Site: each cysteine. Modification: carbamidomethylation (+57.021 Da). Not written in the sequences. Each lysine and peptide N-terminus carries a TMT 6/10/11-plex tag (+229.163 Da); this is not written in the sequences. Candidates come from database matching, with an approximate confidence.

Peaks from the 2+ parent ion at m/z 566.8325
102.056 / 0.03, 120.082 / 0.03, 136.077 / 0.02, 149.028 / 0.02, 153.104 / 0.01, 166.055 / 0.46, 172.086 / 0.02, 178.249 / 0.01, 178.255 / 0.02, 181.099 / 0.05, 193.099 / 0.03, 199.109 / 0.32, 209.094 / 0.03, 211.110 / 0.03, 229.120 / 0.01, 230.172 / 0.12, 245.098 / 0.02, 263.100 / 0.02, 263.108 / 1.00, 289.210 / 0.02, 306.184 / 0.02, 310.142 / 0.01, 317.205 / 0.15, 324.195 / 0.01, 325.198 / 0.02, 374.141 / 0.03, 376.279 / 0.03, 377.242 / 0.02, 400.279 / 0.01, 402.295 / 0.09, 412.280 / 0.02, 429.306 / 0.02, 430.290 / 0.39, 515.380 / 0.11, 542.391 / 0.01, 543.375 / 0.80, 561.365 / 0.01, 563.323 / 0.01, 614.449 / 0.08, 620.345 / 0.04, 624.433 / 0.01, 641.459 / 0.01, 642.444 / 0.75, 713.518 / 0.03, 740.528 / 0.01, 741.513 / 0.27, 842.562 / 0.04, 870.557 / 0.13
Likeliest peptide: SLLVVEPM(ox) (98%)
Mods: oxidation on M8 | Calculated monoisotopic mass: 1131.6412 Da | Precursor mass error: +8.1 ppm | Share of listed intensity explained: 91% | Bond coverage: 7 of 7 | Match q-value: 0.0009 | Observed mass: 1131.650 Da | Specificity: one end was not made by the enzyme
Ion assignments:
102.056 E immonium
166.055 y1
199.109 y2-64
211.110 internal-VE-18
229.120 internal-VE
230.172 tag ion
245.098 y2-18
263.108 y2
289.210 a1
317.205 b1
374.141 y3-18
402.295 a2
412.280 b2-18
430.290 b2
515.380 a3
543.375 b3
614.449 a4
624.433 b4-18
642.444 b4
713.518 a5
741.513 b5
842.562 a6
870.557 b6

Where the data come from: Source species: Desulfitobacterium hafniense DCB-2. Sample conditions: strain: DCB-2; material: cells; extract: OFF-Gel peptide fraction; fraction: 01. Peptides were generated by digestion with trypsin. The mass spectrometer used was Orbitrap Fusion Lumos, with HCD as the fragmentation method.